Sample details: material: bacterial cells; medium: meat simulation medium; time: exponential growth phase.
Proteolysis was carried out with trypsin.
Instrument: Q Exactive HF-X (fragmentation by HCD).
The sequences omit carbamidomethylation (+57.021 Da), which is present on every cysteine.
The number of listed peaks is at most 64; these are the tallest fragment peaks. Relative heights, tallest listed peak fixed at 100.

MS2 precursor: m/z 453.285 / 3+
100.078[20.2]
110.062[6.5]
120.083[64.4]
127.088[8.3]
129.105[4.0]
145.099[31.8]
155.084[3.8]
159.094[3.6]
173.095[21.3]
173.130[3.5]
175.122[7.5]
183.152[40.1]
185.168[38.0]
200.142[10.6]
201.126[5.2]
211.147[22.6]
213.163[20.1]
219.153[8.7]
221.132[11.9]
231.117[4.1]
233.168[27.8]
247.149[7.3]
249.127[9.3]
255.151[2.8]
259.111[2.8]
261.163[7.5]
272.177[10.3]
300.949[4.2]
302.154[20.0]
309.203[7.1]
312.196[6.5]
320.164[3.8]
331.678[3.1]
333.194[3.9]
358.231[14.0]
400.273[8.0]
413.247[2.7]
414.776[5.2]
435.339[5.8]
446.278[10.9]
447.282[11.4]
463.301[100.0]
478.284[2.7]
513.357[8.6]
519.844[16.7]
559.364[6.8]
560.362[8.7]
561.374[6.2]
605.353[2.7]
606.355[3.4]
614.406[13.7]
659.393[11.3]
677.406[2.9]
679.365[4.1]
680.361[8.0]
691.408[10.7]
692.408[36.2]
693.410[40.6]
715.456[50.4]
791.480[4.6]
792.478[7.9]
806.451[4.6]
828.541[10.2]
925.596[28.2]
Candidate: ATFLPITTIKPR (confidence 99%)
Modifications: none | Share of listed intensity explained: 63% | Backbone bonds with an ion: 10 of 11 | Precursor neutral mass: 1356.833 Da | Order not fixed by the main ion series: A1-T2
Ion assignments:
120.083,imm F
145.099,a2
155.084,b2-H2O
173.095,b2
175.122,y1
183.152,int(LP-CO)
211.147,int(LP)
221.132,int(TF-CO)
231.117,int(TF-H2O)
233.168,int(FL-CO)
249.127,int(TF)
255.151,y2-NH3
261.163,int(FL)
272.177,y2
302.154,b3-H2O
312.196,int(PIT)
320.164,b3
358.231,y6²⁺
400.273,y3
413.247,int(PITT)
414.776,y7²⁺
447.282,parent-H2O³⁺
463.301,y8²⁺
513.357,y4
519.844,y9²⁺
614.406,y5
715.456,y6
828.541,y7
925.596,y8